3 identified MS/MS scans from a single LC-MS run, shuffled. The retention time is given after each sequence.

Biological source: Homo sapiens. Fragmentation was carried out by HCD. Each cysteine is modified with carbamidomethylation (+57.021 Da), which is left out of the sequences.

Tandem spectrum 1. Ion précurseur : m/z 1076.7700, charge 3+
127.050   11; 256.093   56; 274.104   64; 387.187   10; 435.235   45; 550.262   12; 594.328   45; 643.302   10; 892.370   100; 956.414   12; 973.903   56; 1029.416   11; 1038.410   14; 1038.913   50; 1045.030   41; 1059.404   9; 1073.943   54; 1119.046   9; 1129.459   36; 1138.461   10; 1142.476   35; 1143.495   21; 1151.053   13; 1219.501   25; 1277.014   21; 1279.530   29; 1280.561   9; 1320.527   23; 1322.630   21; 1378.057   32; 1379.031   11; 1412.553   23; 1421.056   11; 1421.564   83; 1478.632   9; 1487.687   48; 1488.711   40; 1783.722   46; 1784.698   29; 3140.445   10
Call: GSEISDSDYQAEYPDEYHGEYQDDYPR (confidence 99%)
Annotated peaks: 892.370 = y14^2, 1421.564 = y23^2, 274.104 = b3, 256.093 = b3-H2O, 973.903 = y15^2, 1073.943 = y17^2, 1783.722 = y14, 435.235 = y3, 1129.459 = y18-NH3^2, 1142.476 = y9, 1378.057 = y22^2, 1279.530 = y10, 1219.501 = y19^2, 1412.553 = y23-H2O^2, 1320.527 = y21^2, 1277.014 = y20^2, 1038.410 = y16^2, 956.414 = y7, 550.262 = y4, 127.050 = b2-H2O, 1029.416 = y16-H2O^2, 387.187 = b4
RT: 34.2 min

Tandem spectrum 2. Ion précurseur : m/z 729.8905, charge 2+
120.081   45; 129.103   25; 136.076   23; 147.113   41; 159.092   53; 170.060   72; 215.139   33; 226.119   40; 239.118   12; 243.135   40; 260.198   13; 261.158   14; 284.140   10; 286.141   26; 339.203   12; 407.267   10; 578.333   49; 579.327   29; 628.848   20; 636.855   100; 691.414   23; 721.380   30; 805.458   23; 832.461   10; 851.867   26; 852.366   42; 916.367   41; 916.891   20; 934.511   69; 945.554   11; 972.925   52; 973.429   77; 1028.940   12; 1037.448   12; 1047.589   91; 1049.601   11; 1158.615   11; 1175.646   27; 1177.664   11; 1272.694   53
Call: WPQLENIGNFIK (confidence 99%)
Annotated peaks: 636.855 = y11^2, 1047.589 = y9, 934.511 = y8, 159.092 = immonium W, 1272.694 = y11, 578.333 = y5, 120.081 = immonium F, 147.113 = y1, 226.119 = internal PQ, 243.135 = internal LE, 215.139 = internal LE-CO, 721.380 = precursor-NH3^2, 579.327 = y10-H2O^2, 1175.646 = y10, 129.103 = y1-H2O, 805.458 = y7, 691.414 = y6, 260.198 = y2, 339.203 = internal PQL, 1158.615 = y10-NH3, 284.140 = b2, 407.267 = y3
RT: 48.8 min

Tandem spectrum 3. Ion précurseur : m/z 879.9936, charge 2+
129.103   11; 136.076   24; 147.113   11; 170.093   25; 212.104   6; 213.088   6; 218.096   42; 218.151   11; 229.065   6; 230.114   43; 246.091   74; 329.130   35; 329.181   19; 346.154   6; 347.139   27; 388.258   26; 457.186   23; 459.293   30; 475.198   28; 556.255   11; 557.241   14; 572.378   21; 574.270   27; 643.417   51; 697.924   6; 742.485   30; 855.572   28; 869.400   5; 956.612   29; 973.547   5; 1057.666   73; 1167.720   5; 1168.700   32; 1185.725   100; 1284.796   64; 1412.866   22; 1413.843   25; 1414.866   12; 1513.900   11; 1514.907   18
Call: NMTQVQTTLVALAGLAK (confidence 99%)
Annotated peaks: 1185.725 = y12, 246.091 = b2, 1057.666 = y11, 1284.796 = y13, 643.417 = y7, 230.114 = internal TQ, 218.096 = a2, 329.130 = b3-H2O, 1168.700 = y12-NH3, 742.485 = y8, 459.293 = y5, 956.612 = y10, 475.198 = b4, 855.572 = y9, 574.270 = b5, 347.139 = b3, 388.258 = y4, 457.186 = b4-H2O, 1412.866 = y14, 572.378 = y6, 329.181 = internal TQV, 1514.907 = y15 13C, 557.241 = b5-NH3, 1513.900 = y15, 556.255 = b5-H2O, 218.151 = y2, 129.103 = y1-H2O, 147.113 = y1, 229.065 = b2-NH3, 212.104 = internal TQ-H2O, 697.924 = y14-H2O^2, 1167.720 = y12-H2O
RT: 53.0 min